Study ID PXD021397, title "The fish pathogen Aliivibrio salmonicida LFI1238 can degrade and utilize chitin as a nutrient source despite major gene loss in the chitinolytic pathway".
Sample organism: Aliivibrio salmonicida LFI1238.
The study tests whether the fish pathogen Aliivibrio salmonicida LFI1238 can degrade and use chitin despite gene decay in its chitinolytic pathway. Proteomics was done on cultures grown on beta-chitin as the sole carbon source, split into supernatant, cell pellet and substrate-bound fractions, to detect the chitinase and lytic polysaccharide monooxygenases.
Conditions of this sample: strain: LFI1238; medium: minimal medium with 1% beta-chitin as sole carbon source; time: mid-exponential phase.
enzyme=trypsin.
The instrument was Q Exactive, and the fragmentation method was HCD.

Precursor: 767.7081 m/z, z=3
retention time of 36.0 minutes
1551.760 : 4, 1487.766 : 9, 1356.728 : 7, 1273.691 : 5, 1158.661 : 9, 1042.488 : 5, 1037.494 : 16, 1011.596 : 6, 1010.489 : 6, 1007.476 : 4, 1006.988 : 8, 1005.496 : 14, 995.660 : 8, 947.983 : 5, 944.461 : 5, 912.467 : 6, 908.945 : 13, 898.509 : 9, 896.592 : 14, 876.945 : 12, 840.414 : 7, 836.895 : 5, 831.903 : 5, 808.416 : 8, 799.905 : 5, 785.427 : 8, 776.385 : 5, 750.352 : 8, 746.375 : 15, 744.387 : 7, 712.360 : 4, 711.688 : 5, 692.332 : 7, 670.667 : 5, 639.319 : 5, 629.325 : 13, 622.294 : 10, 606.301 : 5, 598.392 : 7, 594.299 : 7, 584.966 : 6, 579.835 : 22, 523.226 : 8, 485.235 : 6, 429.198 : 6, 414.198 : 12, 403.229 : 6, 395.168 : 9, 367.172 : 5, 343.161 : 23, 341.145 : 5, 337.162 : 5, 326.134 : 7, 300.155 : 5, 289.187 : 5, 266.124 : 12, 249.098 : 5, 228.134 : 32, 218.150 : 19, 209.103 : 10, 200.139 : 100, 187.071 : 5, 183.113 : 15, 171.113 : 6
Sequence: NIDAAHQMM[+15.9949]DFLLRPENAAK
ID confidence: 0.60
Lower-ranked matches: NIDAAHQM[+15.9949]MDFLLRPENAAK, probability 0.40
The doubt is over which residue is modified.
Source protein: Putrescine-binding periplasmic protein (potD, B6ELV1)
Protein positions: 266-285
Taxon: Aliivibrio salmonicida
Measured neutral mass: 2300.102 Da
Identified fragments under the best match: 218.15 [y2]; 289.19 [y3]; 403.23 [y4]; 629.33 [y6]; 785.43 [y7]; 898.51 [y8]; 1011.60 [y9]; 1158.66 [y10]; 579.84 [y10^2]; 1273.69 [y11]; 1551.76 [y13]; 776.39 [y13^2]; 840.41 [y14^2]; 908.95 [y15^2]; 944.46 [y16^2]; 1037.49 [y18^2]; 228.13 [b2]; 343.16 [b3]; 414.20 [b4]; 485.24 [b5]; 622.29 [b6]; 750.35 [b7]; 836.90 [b14^2]; 1042.49 [b18^2]; 1356.73 [y12-CH4SO]; 1487.77 [y13-CH4SO]; 744.39 [y13-CH4SO^2]; 808.42 [y14-CH4SO^2]; 831.90 [y14-NH3^2]; 876.95 [y15-CH4SO^2]; 912.47 [y16-CH4SO^2]; 1005.50 [y18-CH4SO^2]; 326.13 [b3-NH3]; 200.14 [a2]; 594.30 [a6]; 746.38 [parent-CH4SO^3]; 187.07 [int. DA]; 209.10 [int. AH]; 266.12 [int. HQ]; 300.16 [int. IDA]; 337.16 [int. AHQ]; 341.15 [int. PEN]; 395.17 [int. DAAH]